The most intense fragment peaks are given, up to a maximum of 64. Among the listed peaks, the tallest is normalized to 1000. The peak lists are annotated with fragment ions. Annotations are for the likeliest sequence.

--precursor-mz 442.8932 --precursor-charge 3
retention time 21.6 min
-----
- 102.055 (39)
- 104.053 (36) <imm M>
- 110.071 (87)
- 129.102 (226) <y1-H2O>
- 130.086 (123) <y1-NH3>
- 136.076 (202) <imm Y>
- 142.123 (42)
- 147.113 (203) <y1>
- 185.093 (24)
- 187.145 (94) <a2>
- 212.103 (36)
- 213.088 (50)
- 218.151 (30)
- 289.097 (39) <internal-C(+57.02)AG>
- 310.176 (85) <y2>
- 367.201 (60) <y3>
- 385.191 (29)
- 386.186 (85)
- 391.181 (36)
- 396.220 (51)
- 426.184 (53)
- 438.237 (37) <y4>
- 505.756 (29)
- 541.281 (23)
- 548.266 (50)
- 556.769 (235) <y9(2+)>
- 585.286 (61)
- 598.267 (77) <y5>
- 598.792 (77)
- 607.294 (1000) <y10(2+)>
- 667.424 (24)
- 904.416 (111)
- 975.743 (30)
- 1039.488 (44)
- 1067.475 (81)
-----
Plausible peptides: {"ITQRMVC(+57.02)AGYK": "near certain"}
Molecular formula: C56H95N17O16S2 | Error: -0.5 ppm | Intensity explained: 69% | Source protein: Plasma kallikrein (KLKB1, P03952) | Neutral mass: 1325.658 Da

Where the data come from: The material is from Homo sapiens. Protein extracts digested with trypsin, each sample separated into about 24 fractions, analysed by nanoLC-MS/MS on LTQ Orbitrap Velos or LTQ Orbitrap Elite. The protease here was trypsin. Fragmentation type: HCD.